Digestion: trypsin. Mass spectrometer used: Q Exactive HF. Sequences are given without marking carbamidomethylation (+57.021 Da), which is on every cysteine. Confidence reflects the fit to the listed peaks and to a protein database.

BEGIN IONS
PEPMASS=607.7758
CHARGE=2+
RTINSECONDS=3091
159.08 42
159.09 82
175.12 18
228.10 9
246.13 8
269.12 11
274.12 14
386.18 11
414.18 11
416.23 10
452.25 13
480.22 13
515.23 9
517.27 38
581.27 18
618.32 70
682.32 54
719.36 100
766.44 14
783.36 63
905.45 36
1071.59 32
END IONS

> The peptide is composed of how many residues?
11 residues in total.

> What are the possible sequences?
TGSWTTTSAM[Oxidation]R (confidence 99%)

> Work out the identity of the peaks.
| m/z | ion |
|---|---|
| 719.36 | y7-CH4SO |
| 159.09 | imm. W |
| 618.32 | y6-CH4SO |
| 783.36 | y7 |
| 682.32 | y6 |
| 159.08 | b2 |
| 517.27 | y5-CH4SO |
| 905.45 | y8-CH4SO |
| 175.12 | y1 |
| 581.27 | y5 |
| 274.12 | internal SW |
| 480.22 | y4 |
| 414.18 | b4-H2O |
| 416.23 | y4-CH4SO |
| 515.23 | b5-H2O |
| 228.10 | b3-H2O |

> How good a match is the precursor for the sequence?
Error in ppm: -2.2 (calculated m/z 607.7771).

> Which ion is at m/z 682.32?
The signal at m/z 682.32 corresponds to y6, namely the last 6 residues (TTSAMR), charge 1+.

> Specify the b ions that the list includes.
b2.